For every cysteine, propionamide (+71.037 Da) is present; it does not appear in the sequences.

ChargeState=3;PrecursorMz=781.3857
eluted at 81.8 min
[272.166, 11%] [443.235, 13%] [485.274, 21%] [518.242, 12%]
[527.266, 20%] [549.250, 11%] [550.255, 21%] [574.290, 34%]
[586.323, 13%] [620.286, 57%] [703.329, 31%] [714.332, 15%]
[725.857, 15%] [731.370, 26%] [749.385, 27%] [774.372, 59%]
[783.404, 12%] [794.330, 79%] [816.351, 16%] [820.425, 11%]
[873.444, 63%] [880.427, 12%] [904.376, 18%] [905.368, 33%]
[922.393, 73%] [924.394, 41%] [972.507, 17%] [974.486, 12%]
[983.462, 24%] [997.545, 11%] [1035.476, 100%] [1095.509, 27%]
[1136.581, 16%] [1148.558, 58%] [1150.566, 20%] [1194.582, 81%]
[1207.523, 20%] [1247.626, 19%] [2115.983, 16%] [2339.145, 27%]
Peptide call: TLGNVTYMSQVLIQCAGSEEK
Posterior probability: 0.99
Other possibilities: nothing close
Bond coverage: 12 of 20; Neutral mass: 2341.135 Da
Matched peaks: y9 1035.476, b11 1194.582, y7 794.330, y8 922.393, y10 1148.558, y6 620.286, y8-NH3 905.368, b10 1095.509, b7 749.385, b7-H2O 731.370, b5 485.274, y11 1247.626, y8-H2O 904.376, b6 586.323, y9++ 518.242, b8 880.427, y5 549.250, b3 272.166
Another precursor seems to contribute: SLDWNAEYEVYVVAENQQGK, 3+, precursor 781.38. Ions: y5 574.290, y7 774.372, b7 816.351, y8 873.444, y9 972.507, b10 1207.523

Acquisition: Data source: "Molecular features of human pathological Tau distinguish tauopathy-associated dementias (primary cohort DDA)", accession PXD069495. The sample analysed here came from Homo sapiens. The sample: material: cerebral cortex; clinical group: chronic traumatic encephalopathy; extract: sarkosyl-insoluble fraction. Peptides were produced with trypsin as the protease. The mass spectrometer used for acquisition was timsTOF Pro.